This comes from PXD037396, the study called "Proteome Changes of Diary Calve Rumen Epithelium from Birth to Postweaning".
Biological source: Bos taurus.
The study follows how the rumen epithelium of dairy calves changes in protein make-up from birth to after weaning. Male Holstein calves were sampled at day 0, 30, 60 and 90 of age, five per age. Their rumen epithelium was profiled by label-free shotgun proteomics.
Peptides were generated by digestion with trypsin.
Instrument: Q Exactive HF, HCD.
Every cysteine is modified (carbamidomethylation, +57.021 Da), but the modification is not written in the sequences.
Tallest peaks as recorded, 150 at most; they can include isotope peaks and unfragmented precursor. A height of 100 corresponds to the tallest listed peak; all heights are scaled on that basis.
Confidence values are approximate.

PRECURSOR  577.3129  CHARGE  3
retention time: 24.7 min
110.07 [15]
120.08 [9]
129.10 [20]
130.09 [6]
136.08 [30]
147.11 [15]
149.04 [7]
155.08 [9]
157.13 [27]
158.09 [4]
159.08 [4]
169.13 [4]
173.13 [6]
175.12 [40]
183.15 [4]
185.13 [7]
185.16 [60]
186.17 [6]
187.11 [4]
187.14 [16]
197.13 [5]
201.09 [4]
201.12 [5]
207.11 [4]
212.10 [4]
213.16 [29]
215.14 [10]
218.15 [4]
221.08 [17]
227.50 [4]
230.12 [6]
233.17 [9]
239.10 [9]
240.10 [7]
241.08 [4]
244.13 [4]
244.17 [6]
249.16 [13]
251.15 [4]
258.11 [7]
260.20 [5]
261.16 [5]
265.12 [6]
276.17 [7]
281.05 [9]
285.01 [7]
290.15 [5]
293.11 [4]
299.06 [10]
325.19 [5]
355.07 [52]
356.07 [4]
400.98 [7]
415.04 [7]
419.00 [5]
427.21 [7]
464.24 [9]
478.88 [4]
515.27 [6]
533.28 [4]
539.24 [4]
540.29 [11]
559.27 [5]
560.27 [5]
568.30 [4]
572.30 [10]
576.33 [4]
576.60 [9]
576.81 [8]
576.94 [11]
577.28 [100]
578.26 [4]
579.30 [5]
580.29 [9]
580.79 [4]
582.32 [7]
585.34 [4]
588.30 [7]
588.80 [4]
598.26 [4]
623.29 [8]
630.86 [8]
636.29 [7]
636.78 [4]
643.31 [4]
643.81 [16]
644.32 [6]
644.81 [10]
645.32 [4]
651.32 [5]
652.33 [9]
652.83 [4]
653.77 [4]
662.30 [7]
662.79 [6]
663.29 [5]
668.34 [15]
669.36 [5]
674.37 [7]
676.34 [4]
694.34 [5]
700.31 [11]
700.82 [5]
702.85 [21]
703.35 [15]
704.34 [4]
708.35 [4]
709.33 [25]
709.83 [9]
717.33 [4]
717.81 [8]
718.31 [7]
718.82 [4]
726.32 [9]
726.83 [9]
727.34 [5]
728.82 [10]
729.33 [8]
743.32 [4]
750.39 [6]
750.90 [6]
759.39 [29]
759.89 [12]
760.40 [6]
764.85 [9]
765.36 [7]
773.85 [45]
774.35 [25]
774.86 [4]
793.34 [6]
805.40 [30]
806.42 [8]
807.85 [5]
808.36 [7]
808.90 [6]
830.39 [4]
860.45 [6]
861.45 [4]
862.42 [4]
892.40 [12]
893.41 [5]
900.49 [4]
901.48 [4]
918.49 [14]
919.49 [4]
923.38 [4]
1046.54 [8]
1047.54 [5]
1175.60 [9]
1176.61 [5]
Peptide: LVLTQEQLHQLHDR - 99%
Mods: none
Elemental formula: C75H124N24O23
Calculated monoisotopic mass: 1728.9271 Da
Mass error: -5.9 ppm
Intensity explained: 29%
Bond coverage: 12 of 13
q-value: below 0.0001
Source protein: Dynactin subunit 1 (DCTN1, A0A3Q1LJA4)
Organism: Bos taurus
Identified fragments: 185.16 is a2, 175.12 is y1, 805.40 is y6, 213.16 is b2, 759.39 is y12++, 702.85 is y11++, 643.81 is y10-NH3++, 110.07 is imm(H), 668.34 is y5, 703.35 is y11++ M+1, 918.49 is y7, 759.89 is y12++ M+1, 540.29 is y4, 652.33 is y10++, 1175.60 is y9, 1046.54 is y8, 427.21 is y3, 588.30 is y9++, 750.39 is y12-H2O++, 515.27 is y8-NH3++, 186.17 is a2 M+1, 290.15 is y2, 694.34 is y11-NH3++, 579.30 is y9-H2O++, 1047.54 is y8 M+1, 1176.61 is y9 M+1, 651.32 is y5-NH3, 900.49 is y7-H2O, 652.83 is y10++ M+1, 919.49 is y7 M+1, 588.80 is y9++ M+1, 901.48 is y7-H2O M+1, 158.09 is y1-NH3